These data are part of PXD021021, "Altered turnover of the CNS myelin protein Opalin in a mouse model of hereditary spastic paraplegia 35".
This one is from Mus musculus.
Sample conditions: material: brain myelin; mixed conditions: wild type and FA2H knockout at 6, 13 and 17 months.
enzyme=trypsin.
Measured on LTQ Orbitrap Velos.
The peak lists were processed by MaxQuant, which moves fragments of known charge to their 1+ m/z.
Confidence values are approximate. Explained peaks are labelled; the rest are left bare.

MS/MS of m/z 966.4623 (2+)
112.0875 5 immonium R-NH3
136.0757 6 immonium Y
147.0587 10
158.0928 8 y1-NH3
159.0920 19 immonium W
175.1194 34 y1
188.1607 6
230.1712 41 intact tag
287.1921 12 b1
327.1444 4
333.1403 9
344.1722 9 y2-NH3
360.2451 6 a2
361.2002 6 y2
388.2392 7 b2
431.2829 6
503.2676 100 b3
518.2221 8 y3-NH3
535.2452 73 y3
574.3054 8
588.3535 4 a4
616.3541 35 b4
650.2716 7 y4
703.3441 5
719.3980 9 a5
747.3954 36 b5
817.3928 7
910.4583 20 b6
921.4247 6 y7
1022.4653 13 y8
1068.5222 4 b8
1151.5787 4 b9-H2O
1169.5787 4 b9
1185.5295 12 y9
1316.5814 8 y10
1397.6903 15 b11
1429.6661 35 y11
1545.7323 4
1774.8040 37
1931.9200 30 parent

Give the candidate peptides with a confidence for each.
(+229.16)-GTDIMYTGTLDC(+71.04)WR (confident, 99%)

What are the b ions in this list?
b1, b2, b3, b4, b5, b6, b8, b9 and b11.

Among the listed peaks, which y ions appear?
y1, y2, y3, y4, y7, y8, y9, y10 and y11.

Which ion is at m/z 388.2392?
You are looking at b2 at m/z 388.2392, which corresponds to the first 2 residues (GT), charge 1+.